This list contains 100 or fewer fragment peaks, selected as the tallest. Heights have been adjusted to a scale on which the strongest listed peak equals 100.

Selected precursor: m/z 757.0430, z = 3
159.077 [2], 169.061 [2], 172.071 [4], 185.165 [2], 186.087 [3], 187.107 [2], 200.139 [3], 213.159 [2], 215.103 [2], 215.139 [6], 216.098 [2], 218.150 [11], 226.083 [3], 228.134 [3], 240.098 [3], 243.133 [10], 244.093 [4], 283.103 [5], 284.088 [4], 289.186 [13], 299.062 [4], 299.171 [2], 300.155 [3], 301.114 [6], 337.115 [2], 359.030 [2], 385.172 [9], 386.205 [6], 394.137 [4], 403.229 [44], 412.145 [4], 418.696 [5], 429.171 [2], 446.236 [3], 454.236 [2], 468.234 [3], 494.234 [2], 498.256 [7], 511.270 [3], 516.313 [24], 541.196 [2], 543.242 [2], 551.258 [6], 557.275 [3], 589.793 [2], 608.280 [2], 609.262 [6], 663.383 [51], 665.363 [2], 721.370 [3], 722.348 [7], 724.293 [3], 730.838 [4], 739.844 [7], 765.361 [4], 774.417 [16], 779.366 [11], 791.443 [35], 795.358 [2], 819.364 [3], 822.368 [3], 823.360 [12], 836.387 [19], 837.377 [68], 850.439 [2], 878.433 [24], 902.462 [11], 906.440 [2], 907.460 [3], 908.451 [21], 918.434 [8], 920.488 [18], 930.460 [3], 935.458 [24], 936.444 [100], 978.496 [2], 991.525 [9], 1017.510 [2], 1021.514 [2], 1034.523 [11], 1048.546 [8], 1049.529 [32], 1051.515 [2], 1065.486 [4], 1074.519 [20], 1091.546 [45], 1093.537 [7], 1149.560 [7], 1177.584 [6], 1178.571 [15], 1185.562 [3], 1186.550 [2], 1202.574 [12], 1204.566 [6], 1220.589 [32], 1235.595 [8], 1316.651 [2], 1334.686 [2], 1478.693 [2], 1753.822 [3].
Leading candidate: AFKNQEYSDHKEQFLVER at M+1
Reliability: likely
Explained peaks:
mz,ion
663.383,y5
403.229,y3
791.443,y6
516.313,y4
920.488,y7
774.417,y6-NH3
902.462,y7-H2O
386.205,y3-NH3

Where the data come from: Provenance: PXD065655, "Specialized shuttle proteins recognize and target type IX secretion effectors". Taxon: Flavobacterium johnsoniae. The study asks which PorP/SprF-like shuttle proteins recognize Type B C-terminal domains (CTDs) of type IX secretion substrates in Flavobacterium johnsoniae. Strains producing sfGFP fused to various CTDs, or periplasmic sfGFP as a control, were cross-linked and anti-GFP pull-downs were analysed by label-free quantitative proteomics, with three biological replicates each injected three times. The sample: strain: CJ1827 (streptomycin-resistant derivative of ATCC 17061); material: cell lysate; medium: Casitone Yeast Extract (CYE); extract: anti-GFP co-immunoprecipitation after DSSO cross-linking. The protease used was trypsin. What were the spectra measured on? Q Exactive Plus. Peaks come from MaxQuant's processed lists, in which most multiply charged fragments are given as 1+.